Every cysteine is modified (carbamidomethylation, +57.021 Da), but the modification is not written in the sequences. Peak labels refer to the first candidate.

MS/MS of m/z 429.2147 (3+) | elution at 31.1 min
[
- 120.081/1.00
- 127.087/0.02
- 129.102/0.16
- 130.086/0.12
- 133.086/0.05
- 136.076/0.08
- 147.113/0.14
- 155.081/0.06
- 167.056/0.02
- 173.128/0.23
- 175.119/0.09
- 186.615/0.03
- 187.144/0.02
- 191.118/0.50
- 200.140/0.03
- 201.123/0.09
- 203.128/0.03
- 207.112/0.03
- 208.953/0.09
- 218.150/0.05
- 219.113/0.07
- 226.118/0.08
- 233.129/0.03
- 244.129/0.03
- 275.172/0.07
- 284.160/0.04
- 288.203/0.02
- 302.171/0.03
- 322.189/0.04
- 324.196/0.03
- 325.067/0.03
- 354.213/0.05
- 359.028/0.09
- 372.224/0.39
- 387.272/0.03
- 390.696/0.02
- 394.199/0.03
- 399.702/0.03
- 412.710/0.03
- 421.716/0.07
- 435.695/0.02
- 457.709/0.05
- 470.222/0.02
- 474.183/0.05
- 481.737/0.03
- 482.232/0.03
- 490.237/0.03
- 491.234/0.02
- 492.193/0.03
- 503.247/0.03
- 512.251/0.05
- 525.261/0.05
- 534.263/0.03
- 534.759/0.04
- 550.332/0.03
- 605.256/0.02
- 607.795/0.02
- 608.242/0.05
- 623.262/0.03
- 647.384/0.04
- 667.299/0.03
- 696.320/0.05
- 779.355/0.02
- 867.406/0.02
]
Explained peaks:
imm. F 120.081
internal PG-CO 127.087
y1-H2O 129.102
y1-NH3 130.086
y1 147.113
internal PG 155.081
y4 2+ 186.615
a2 191.118
y2-H2O 200.140
y2-NH3 201.123
y2 218.150
b2 219.113
internal PGA 226.118
y3 275.172
internal SLT-H2O 284.160
internal SLT 302.171
y4-H2O 354.213
y4 372.224
y11-H2O 2+ 525.261
y11 2+ 534.263
y7 667.299
y9 867.406
Best match: AFSLTVTGDPGAK with a sodium ion in place of a proton (+21.982 Da) (unlocalised)
Estimated confidence: high
Competing matches: nothing close

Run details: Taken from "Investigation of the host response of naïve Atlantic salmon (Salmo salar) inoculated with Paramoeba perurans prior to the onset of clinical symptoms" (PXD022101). The sample was prepared from Salmo salar. Sample conditions: material: blood serum. Digestion enzyme: trypsin. Data were collected with HCD fragmentation on Q Exactive.